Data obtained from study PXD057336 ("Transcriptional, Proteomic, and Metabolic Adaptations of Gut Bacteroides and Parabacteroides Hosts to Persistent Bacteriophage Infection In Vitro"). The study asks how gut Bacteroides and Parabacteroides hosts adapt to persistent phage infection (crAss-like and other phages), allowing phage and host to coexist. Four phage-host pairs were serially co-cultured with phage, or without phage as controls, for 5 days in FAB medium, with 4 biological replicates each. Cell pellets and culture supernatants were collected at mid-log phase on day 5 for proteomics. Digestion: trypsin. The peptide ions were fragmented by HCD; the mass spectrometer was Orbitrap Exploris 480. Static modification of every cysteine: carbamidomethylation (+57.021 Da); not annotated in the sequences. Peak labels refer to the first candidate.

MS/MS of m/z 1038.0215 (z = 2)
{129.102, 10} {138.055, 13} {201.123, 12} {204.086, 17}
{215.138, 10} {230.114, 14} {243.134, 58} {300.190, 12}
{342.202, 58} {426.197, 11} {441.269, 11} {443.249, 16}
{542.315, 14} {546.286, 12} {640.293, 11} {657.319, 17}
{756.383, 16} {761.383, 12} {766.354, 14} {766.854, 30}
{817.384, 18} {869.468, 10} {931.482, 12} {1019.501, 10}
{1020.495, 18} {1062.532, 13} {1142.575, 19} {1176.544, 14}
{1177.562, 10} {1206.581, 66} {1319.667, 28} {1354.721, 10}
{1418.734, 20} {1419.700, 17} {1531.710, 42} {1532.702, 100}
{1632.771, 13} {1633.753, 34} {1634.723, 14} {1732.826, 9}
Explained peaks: 1206.581: y11+; 1319.667: y12+; 1418.734: y13+; 657.319: b7+; 756.383: b8+; 869.468: b9+; 129.102: y1-H2O+; 761.383: y7-CH4SO+; 1142.575: y11-CH4SO+; 426.197: b5-H2O+; 640.293: b7-NH3+
Top candidate: AGDTVNVVLPLGNGFTM(+15.99)PEK
P(correct): 0.60